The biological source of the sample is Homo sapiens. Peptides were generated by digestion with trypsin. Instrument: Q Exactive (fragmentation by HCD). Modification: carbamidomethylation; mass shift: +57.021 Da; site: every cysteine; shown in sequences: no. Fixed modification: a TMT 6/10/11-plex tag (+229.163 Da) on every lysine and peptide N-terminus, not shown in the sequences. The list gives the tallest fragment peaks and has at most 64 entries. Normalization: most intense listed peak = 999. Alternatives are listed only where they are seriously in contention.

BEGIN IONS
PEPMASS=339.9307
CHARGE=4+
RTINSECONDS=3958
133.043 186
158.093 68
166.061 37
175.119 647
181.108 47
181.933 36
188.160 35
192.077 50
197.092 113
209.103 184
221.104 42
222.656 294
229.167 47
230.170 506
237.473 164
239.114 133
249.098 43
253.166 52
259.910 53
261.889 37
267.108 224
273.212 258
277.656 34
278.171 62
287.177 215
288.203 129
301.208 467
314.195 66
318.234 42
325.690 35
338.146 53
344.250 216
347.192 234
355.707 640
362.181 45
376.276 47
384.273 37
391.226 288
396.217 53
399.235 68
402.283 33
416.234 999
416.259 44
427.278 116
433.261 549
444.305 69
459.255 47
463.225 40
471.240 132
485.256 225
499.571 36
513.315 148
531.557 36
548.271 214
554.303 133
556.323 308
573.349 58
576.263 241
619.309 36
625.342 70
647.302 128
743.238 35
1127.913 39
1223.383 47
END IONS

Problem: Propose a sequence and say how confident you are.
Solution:
#1 ADCAHELRR, almost certain

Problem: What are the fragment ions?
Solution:
| m/z | ion |
|---|---|
| 133.04 | imm. C(cam) |
| 158.09 | y1-NH3 |
| 175.12 | y1 |
| 181.11 | internal AH-CO |
| 209.10 | internal AH |
| 222.66 | y3^2 |
| 230.17 | whole tag |
| 237.47 | y5^3 |
| 239.11 | internal HE-CO |
| 249.10 | internal HE-H2O |
| 267.11 | internal HE |
| 273.21 | a1 |
| 278.17 | y4-H2O^2 |
| 287.18 | y4^2 |
| 301.21 | b1 |
| 314.20 | y2-NH3 |
| 338.15 | internal AHE |
| 347.19 | y5-NH3^2 |
| 355.71 | y5^2 |
| 391.23 | y6^2 |
| 399.24 | internal ELR |
| 416.23 | b2 |
| 427.28 | y3-NH3 |
| 444.31 | y3 |
| 471.24 | y7^2 |
| 548.27 | a3 |
| 556.32 | y4-NH3 |
| 573.35 | y4 |
| 576.26 | b3 |
| 619.31 | a4 |
| 647.30 | b4 |

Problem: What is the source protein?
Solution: Dehydrogenase/reductase SDR family member 1 (DHRS1, Q96LJ7), residues 175 to 183.